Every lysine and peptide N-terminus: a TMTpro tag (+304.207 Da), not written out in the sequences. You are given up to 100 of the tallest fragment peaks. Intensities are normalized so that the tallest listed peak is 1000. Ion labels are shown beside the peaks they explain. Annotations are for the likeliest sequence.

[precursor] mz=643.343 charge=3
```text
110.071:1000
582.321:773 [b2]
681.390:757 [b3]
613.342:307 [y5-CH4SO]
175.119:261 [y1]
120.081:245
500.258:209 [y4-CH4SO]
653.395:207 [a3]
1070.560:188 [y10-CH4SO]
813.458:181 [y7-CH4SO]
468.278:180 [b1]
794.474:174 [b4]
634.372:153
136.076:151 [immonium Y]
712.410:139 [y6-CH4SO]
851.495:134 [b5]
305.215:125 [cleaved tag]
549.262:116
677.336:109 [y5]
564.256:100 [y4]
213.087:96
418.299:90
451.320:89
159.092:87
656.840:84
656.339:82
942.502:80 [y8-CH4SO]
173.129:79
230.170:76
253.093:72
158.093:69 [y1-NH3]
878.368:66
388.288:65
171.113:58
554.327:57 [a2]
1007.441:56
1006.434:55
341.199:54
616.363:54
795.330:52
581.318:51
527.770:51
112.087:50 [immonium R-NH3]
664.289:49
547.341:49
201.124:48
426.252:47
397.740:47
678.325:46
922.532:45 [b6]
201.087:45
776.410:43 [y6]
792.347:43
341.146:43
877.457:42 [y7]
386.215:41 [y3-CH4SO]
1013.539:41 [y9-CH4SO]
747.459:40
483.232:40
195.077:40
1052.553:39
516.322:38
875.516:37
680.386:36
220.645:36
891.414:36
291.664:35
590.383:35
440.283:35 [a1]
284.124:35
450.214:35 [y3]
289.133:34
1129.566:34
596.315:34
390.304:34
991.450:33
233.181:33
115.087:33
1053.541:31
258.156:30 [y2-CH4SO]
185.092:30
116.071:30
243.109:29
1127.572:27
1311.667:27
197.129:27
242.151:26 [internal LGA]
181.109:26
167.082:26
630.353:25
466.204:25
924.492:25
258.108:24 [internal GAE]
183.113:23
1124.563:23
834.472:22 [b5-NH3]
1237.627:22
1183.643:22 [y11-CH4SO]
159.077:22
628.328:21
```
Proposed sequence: YNVLGAETVLNQM(+15.99)R (0.99)
PTMs: oxidation on M13
Elemental formula: C77[13C]7H139N21[15N]2O26S
Theoretical neutral mass: 1927.0158 Da
Share of listed intensity explained: 52%
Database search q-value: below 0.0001
Protein's organism: Homo sapiens
Precursor neutral mass: 1927.007 Da
Order not fixed by the main ion series: Q12-M13

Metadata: This one is from Homo sapiens. Conditions of this sample: strain: LNCaP; material: nuclear lysate. Proteins were proteolysed with trypsin. The instrument was Orbitrap Exploris 480, and the fragmentation method was HCD.